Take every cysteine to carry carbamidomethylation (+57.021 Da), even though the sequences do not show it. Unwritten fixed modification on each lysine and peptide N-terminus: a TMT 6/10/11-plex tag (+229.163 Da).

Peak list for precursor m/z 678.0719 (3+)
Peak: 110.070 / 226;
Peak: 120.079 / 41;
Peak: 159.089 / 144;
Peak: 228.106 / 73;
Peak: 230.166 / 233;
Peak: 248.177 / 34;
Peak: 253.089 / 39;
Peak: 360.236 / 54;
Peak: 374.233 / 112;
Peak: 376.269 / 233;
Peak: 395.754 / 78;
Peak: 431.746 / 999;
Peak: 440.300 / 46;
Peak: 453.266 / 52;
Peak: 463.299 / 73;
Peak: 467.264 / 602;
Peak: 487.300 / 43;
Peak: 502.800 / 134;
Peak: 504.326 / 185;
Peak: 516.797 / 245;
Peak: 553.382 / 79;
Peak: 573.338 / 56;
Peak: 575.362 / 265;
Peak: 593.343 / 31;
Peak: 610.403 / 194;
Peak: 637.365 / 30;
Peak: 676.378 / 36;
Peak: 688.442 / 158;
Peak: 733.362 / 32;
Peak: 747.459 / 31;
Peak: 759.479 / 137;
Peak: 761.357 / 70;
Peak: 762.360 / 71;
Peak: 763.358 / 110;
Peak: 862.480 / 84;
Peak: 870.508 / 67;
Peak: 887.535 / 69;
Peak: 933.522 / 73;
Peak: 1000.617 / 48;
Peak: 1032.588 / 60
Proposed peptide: PLLGHDAVIQALAQK
Estimated probability: 99%
Mods: only the fixed ones | Calculated monoisotopic mass: 2031.2246 Da | Precursor mass error: -15.1 ppm | Backbone bonds with an ion: 13 of 14 | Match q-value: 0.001 | Protein: Calmodulin-regulated spectrin-associated protein 2 (Camsap2, Q8C1B1) | Protein positions: 96-110 | Species: Mus musculus
What each peak is: 110.070 -> imm. H; 230.166 -> whole tag; 253.089 -> internal HD; 374.233 -> b(5)(2+); 376.269 -> y(1); 431.746 -> b(6)(2+); 440.300 -> b(2); 467.264 -> b(7)(2+); 487.300 -> y(2)-NH3; 504.326 -> y(2); 516.797 -> b(8)(2+); 553.382 -> b(3); 573.338 -> b(9)(2+); 575.362 -> y(3); 610.403 -> b(4); 637.365 -> b(10)(2+); 688.442 -> y(4); 747.459 -> b(5); 759.479 -> y(5); 862.480 -> b(6); 870.508 -> y(6)-NH3; 887.535 -> y(6); 933.522 -> b(7); 1000.617 -> y(7); 1032.588 -> b(8)

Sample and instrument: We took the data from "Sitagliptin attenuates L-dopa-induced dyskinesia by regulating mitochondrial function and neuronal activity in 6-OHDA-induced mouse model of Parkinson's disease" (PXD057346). The sample originates from Mus musculus. The sample: run type: fraction series; material: striatum; mixed conditions: vehicle + L-dopa and sitagliptin + L-dopa; fraction: fraction 03. Protease for the digest: trypsin. Which instrument and fragmentation? Orbitrap Exploris 240 and HCD.